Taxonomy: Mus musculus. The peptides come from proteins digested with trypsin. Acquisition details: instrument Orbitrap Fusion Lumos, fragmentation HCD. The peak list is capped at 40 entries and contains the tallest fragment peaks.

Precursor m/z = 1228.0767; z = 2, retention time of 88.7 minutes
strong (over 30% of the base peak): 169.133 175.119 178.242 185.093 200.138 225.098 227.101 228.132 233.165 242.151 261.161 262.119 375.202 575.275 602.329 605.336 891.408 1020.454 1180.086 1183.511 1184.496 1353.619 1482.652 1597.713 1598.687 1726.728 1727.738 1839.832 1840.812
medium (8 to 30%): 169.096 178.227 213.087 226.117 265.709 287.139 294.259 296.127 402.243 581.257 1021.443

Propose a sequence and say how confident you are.
IFNIQLEDEGLYEC(cam)EAENIR (confidence 99%)

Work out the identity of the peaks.
175.119 -> y1 | 402.243 -> y3 | 602.329 -> y5 | 891.408 -> y7 | 1020.454 -> y8 | 1183.511 -> y9 | 1353.619 -> y11 | 1482.652 -> y12 | 1597.713 -> y13 | 1726.728 -> y14 | 1839.832 -> y15 | 261.161 -> b2 | 375.202 -> b3 | 233.165 -> a2 | 242.151 -> IQ internal | 262.119 -> FN internal | 1727.738 -> y14 iso1

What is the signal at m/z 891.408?
Peak at m/z 891.408, assigned y7: the last 7 residues (CEAENIR), charge 1+.

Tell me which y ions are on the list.
y1, y3, y5, y7, y8, y9, y11, y12, y13, y14 and y15.